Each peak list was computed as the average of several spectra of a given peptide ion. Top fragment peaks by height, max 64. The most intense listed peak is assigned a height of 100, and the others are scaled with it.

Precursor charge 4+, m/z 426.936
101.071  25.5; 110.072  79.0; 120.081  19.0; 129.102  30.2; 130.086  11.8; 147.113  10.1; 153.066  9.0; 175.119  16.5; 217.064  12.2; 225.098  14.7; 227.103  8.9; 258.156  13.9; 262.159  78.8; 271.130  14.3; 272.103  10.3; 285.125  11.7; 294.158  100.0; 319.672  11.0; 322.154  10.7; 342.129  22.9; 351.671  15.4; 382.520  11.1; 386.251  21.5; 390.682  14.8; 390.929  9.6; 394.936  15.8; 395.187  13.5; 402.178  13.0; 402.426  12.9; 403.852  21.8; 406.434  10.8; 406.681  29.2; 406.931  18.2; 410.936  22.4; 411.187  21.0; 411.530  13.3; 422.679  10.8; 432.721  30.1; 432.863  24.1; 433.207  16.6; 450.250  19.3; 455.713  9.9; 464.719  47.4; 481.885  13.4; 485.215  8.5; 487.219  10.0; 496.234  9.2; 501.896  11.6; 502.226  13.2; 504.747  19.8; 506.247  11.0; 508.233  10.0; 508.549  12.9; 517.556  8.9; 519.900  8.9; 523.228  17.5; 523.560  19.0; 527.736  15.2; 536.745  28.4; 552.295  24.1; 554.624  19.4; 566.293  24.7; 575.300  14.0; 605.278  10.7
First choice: M(ox)NFSHGSPEDHKM(ox)R, confident
Chemical formula: C69H105N23O24S2 | Monoisotopic mass: 1703.7144 Da | Intensity explained: 57% | Protein: Pyruvate kinase II (pykA, P21599) | Location: 37-50
Ion assignments:
101.071  25.5 [unassigned]; 110.072  79.0 [imm(H)]; 120.081  19.0 [imm(F)]; 129.102  30.2 [unassigned]; 130.086  11.8 [unassigned]; 147.113  10.1 [unassigned]; 153.066  9.0 [y2-NH3²⁺]; 175.119  16.5 [y1]; 217.064  12.2 [unassigned]; 225.098  14.7 [unassigned]; 227.103  8.9 [unassigned]; 258.156  13.9 [y2-CH4SO]; 262.159  78.8 [y4-CH4SO²⁺]; 271.130  14.3 [unassigned]; 272.103  10.3 [unassigned]; 285.125  11.7 [unassigned]; 294.158  100.0 [y4²⁺]; 319.672  11.0 [y5-CH4SO²⁺]; 322.154  10.7 [y2]; 342.129  22.9 [int PED]; 351.671  15.4 [y5²⁺]; 382.520  11.1 [unassigned]; 386.251  21.5 [y3-CH4SO]; 390.682  14.8 [unassigned]; 390.929  9.6 [unassigned]; 394.936  15.8 [unassigned]; 395.187  13.5 [unassigned]; 402.178  13.0 [unassigned]; 402.426  12.9 [unassigned]; 403.852  21.8 [y10³⁺]; 406.434  10.8 [unassigned]; 406.681  29.2 [unassigned]; 406.931  18.2 [unassigned]; 410.936  22.4 [precursor-CH4SO⁴⁺]; 411.187  21.0 [precursor-CH4SO⁴⁺ 13C]; 411.530  13.3 [unassigned]; 422.679  10.8 [precursor-NH3⁴⁺]; 432.721  30.1 [y7-CH4SO²⁺]; 432.863  24.1 [y11³⁺]; 433.207  16.6 [unassigned]; 450.250  19.3 [y3]; 455.713  9.9 [y7-H2O²⁺]; 464.719  47.4 [y7²⁺]; 481.885  13.4 [y12³⁺]; 485.215  8.5 [unassigned]; 487.219  10.0 [unassigned]; 496.234  9.2 [unassigned]; 501.896  11.6 [unassigned]; 502.226  13.2 [unassigned]; 504.747  19.8 [y9-CH4SO²⁺]; 506.247  11.0 [unassigned]; 508.233  10.0 [y8²⁺]; 508.549  12.9 [unassigned]; 517.556  8.9 [unassigned]; 519.900  8.9 [y13³⁺]; 523.228  17.5 [unassigned]; 523.560  19.0 [unassigned]; 527.736  15.2 [y9-H2O²⁺]; 536.745  28.4 [y9²⁺]; 552.295  24.1 [unassigned]; 554.624  19.4 [unassigned]; 566.293  24.7 [unassigned]; 575.300  14.0 [unassigned]; 605.278  10.7 [y10²⁺]

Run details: In terms of species, the sample is from Escherichia coli. Fragmented by HCD.